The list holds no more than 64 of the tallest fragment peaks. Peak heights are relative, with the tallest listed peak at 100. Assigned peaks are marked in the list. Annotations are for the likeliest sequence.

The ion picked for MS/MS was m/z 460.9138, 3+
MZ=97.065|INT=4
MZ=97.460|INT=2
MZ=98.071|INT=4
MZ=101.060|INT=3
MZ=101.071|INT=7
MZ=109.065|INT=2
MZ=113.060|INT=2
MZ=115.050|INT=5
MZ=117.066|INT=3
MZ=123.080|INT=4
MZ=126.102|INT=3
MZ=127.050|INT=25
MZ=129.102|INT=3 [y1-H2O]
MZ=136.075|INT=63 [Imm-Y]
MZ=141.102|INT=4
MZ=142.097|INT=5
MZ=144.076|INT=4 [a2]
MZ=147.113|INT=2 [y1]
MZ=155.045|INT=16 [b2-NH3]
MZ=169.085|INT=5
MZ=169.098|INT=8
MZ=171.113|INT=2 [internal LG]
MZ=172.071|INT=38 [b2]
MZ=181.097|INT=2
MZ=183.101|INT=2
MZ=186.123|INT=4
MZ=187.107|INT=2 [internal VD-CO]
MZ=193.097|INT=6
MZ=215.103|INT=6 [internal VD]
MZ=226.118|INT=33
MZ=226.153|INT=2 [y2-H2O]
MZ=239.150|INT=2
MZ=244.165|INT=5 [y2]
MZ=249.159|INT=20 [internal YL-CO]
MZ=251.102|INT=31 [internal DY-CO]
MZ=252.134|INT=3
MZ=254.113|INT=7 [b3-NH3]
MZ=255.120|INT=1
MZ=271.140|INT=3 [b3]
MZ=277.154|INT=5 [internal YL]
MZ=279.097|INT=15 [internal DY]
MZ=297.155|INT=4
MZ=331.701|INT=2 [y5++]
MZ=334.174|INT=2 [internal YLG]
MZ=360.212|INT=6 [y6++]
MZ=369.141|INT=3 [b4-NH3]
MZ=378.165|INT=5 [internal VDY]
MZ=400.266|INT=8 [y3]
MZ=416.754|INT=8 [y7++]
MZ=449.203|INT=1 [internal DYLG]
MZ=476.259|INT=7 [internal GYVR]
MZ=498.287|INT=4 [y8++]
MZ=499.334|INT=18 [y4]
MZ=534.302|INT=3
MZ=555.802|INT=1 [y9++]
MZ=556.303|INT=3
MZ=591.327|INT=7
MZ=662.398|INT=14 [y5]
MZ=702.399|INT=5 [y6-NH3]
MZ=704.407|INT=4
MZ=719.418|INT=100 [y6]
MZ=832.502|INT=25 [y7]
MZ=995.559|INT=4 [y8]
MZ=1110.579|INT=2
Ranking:
#1 GNVDYLGYVRPK	0.99
Molecular formula: C63H97N17O18
Theoretical neutral mass: 1379.7197 Da
Intensity explained: 73%
Cleavages seen: 10 of 11
Taxon: Chlamydomonas reinhardtii
Measured neutral mass: 1379.720 Da

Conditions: The specimen is from Chlamydomonas reinhardtii. Experimental condition: material: soluble secretome of mating gametes; extract: SDS-PAGE gel slice, tryptic digest. The protein sample was treated with trypsin for digestion. The measurements were made on Orbitrap Fusion.